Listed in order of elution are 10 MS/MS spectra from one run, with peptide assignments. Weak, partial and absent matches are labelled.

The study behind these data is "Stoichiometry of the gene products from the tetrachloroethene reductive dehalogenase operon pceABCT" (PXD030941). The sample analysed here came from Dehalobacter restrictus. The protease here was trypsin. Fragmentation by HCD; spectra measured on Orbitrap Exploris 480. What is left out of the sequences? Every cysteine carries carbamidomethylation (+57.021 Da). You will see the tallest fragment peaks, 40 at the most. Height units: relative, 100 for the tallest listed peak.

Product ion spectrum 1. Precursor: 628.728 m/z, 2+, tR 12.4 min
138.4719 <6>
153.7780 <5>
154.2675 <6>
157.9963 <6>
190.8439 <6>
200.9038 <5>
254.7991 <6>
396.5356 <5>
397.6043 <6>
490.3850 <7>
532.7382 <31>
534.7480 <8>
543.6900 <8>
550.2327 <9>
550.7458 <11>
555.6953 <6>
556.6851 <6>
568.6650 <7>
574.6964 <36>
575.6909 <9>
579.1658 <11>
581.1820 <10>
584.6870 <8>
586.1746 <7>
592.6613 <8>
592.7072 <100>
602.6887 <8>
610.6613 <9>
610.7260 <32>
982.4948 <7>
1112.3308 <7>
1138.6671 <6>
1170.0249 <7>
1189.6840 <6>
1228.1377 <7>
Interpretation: no confident match

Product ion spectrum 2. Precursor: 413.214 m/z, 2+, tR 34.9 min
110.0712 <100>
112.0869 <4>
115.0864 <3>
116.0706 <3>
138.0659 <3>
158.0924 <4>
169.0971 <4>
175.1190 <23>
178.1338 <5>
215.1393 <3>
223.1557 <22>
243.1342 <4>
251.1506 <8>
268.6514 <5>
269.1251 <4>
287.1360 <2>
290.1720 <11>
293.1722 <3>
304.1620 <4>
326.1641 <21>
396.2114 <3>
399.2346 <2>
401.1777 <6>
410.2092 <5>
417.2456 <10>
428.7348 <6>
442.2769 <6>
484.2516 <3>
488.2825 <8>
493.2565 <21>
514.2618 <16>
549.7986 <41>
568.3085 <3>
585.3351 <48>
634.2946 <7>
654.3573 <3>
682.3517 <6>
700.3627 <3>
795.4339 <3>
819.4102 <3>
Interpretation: no peptide assigned
Some peaks fit a peptide that may have been co-isolated: HIERDPALER (3+, m/z 412.55): 175.1190 y1, 251.1506 b2, 304.1620 y2, 417.2456 y3, 488.2825 y4, 585.3351 y5, 700.3627 y6, 819.4102 b7

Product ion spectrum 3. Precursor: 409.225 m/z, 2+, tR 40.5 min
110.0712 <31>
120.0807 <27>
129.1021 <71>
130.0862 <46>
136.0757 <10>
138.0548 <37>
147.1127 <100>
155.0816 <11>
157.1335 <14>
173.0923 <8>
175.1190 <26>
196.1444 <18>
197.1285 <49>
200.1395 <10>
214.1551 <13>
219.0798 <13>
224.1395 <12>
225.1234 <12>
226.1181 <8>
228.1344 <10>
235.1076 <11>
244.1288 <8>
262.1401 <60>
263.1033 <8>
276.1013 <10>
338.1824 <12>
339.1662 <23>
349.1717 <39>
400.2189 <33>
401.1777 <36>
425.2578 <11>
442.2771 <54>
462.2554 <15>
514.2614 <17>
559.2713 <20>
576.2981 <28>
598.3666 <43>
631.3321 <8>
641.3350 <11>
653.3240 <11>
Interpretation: QLNLSDK
Match confidence: 0.95
Interpreted peaks: 147.1127 y1, 129.1021 y1-H2O, 262.1401 y2, 130.0862 y1-NH3, 349.1717 y3, 400.2189 parent-H2O++, 576.2981 y5, 339.1662 b3-NH3, 559.2713 y5-NH3, 462.2554 y4, 214.1551 a2, 338.1824 b3-H2O, 224.1395 b2-H2O, 225.1234 b2-NH3, 653.3240 b6-H2O, 200.1395 LN-CO internal, 228.1344 LN internal, 244.1288 y2-H2O

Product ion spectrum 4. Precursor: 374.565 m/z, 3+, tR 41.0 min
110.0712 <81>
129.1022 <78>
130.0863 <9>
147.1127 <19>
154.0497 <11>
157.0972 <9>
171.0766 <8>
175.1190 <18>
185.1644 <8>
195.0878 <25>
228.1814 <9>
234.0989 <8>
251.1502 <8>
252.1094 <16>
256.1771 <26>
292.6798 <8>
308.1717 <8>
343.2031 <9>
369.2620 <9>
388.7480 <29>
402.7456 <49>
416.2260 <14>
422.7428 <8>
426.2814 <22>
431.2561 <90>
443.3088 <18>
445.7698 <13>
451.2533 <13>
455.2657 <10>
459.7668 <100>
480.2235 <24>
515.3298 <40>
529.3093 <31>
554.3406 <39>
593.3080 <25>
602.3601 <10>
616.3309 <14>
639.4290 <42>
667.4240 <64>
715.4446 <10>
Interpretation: VIGHLEGIKR
Match confidence: 0.60
Also possible: something unlisted [0.40]
Interpreted peaks: 110.0712 immonium H, 175.1190 y1, 455.2657 y8++, 715.4446 y6, 602.3601 y5, 185.1644 a2, 292.6798 y5-H2O++

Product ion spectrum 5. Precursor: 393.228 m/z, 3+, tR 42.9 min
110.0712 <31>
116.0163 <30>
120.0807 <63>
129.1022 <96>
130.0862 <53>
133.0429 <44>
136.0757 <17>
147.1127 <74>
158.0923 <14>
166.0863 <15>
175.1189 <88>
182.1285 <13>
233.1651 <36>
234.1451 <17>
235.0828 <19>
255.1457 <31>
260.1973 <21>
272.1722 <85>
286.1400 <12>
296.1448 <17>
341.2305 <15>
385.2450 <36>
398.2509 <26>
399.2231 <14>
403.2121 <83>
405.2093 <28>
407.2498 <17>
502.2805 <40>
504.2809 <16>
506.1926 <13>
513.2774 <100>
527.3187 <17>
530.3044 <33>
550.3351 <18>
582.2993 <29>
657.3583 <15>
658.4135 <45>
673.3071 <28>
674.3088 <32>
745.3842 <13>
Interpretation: unknown
Some peaks fit a peptide that may have been co-isolated: RLAGDCVMPR (3+, m/z 392.20): 175.1189 y1, 272.1722 y2, 341.2305 b3, 398.2509 b4, 403.2121 y3, 502.2805 y4, 513.2774 b5, 673.3071 b6

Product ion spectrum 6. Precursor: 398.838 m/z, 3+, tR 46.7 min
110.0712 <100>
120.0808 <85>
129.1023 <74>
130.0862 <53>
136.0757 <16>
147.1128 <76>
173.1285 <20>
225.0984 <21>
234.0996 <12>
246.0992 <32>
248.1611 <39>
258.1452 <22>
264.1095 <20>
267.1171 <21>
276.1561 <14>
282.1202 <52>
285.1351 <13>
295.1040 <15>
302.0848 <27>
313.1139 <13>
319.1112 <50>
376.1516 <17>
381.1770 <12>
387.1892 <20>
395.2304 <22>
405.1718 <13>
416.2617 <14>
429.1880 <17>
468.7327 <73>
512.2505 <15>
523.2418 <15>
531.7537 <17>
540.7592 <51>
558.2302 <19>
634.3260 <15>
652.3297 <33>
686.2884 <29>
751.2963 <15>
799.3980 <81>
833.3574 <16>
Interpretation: unidentified

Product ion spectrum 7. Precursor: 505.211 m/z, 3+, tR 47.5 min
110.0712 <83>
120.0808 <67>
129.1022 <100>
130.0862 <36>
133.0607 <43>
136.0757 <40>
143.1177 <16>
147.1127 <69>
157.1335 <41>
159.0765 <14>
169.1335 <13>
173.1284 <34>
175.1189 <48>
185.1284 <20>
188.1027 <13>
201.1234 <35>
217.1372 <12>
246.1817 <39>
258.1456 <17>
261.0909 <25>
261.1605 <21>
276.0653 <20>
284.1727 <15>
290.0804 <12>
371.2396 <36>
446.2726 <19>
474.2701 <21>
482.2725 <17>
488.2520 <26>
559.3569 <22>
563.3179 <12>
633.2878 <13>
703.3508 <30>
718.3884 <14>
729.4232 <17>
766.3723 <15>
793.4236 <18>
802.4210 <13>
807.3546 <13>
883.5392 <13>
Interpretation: no confident match

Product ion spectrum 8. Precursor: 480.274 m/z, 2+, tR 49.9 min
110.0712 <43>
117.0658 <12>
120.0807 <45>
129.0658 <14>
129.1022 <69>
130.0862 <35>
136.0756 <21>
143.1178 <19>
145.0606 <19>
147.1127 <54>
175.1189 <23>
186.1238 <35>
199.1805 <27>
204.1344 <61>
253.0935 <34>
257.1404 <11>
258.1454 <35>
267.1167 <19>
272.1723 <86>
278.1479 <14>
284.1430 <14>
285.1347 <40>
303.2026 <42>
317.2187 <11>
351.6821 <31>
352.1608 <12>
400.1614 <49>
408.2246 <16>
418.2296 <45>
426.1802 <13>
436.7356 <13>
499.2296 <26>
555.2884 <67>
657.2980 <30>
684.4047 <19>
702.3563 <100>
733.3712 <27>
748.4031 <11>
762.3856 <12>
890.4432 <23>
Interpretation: LLTLDEQK
Match confidence: 0.55
Also possible: something unlisted [0.45]
Interpreted peaks: 129.1022 y1-H2O, 147.1127 y1, 130.0862 y1-NH3, 258.1454 y2-NH3, 733.3712 y6, 199.1805 a2

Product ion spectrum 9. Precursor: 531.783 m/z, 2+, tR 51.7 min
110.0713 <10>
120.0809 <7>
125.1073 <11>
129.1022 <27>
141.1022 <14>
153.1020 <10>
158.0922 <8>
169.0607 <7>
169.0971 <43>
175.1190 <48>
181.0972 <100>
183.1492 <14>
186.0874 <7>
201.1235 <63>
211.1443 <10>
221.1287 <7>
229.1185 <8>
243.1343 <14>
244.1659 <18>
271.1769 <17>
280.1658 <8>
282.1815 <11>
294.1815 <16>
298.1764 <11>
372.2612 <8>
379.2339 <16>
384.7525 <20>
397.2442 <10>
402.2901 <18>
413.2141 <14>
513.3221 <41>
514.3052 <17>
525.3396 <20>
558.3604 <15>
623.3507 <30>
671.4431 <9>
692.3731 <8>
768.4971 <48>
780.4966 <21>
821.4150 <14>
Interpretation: LQEFLQER
Match confidence: 0.65
Also possible: something unlisted [0.35]
Interpreted peaks: 175.1190 y1, 821.4150 y6, 158.0922 y1-NH3, 692.3731 y5, 120.0809 immonium F

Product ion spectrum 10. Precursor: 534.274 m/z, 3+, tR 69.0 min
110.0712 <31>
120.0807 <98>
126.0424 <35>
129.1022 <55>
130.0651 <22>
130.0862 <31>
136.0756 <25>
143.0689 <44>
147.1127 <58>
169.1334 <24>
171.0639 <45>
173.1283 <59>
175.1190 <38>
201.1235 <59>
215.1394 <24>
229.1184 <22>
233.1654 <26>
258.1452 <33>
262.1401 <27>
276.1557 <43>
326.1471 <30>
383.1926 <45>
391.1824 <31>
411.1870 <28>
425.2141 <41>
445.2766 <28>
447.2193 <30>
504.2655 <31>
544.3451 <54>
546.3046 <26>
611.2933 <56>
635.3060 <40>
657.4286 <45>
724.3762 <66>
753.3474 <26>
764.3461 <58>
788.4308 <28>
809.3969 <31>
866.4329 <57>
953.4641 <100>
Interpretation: TSHVWLIEMLDEK
Match confidence: 0.99
Interpreted peaks: 724.3762 b6, 764.3461 y6, 147.1127 y1, 611.2933 b5, 129.1022 y1-H2O, 276.1557 y2, 425.2141 b4, 635.3060 y5, 258.1452 y2-H2O, 391.1824 y3, 504.2655 y4, 130.0862 y1-NH3, 110.0712 immonium H, 326.1471 b3